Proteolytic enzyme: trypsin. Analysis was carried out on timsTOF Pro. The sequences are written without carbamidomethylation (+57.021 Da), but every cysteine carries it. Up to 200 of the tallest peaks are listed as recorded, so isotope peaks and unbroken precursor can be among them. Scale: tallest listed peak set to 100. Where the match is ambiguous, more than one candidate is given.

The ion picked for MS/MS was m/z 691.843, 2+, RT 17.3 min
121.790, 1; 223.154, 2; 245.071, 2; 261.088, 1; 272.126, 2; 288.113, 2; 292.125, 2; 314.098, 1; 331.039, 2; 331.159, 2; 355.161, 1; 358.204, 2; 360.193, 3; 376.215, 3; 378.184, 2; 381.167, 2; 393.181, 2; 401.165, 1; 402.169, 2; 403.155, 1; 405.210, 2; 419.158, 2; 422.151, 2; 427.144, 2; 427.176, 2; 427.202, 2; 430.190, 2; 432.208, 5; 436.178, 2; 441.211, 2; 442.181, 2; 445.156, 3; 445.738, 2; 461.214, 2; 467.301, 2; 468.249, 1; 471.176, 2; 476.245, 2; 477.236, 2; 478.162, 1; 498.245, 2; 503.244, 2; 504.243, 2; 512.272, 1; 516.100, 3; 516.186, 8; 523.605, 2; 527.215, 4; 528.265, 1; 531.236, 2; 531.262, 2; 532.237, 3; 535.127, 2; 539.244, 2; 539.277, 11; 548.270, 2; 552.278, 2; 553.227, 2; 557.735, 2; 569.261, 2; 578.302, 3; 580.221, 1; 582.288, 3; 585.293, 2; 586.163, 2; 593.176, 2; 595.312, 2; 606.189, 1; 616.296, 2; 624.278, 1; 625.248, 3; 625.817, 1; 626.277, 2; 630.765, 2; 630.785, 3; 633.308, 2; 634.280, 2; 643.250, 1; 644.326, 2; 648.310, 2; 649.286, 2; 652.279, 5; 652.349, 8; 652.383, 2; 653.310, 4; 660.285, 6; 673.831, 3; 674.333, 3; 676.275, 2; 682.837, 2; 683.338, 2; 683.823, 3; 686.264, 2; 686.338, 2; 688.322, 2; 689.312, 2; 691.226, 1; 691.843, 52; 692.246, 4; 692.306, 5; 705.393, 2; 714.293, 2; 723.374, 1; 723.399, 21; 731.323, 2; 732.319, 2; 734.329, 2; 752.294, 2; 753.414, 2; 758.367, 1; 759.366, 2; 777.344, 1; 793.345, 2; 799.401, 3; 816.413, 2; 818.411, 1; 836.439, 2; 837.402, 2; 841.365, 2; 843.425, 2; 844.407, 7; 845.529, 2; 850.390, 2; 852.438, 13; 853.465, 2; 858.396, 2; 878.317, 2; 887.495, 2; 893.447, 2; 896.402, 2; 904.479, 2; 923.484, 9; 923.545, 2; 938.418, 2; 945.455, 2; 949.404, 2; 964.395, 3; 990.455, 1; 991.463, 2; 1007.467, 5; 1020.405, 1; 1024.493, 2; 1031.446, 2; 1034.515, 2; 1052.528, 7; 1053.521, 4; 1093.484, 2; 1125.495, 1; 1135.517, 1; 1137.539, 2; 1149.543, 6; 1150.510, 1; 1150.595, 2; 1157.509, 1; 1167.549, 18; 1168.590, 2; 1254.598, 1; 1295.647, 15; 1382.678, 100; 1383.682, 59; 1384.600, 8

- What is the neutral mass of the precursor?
  In daltons, 1381.671, from (m/z − 1.00728) × 2.

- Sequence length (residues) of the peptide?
  Peptide length = 12 residues.

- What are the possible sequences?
  SKDEAEALYQTK
Chance of being right: 0.99

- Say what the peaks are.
  376.215 y3, 539.277 y4, 723.399 y6, 852.438 y7, 923.484 y8, 1052.528 y9, 1167.549 y10, 1295.647 y11, 331.159 b3, 531.236 b5, 660.285 b6, 731.323 b7, 844.407 b8, 1007.467 b9, 1135.517 b10, 358.204 y3-H2O, 705.393 y6-H2O, 1034.515 y9-H2O, 1149.543 y10-H2O, 1150.510 y10-NH3, 643.250 b6-NH3, 714.293 b7-NH3, 990.455 b9-NH3, 503.244 a5, 816.413 a8, 682.837 precursor-H2O++, 691.843 precursor++, 1382.678 precursor, 401.165 internal EAEA, 405.210 internal LYQ, 445.156 internal DEAE, 477.236 internal EALY, 504.243 a5 isotope, 683.338 precursor-H2O++ isotope, 991.463 b9-NH3 isotope, 1383.682 precursor isotope

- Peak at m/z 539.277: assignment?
  Assignment for m/z 539.277: y4, i.e. the last 4 residues (YQTK), charge 1+.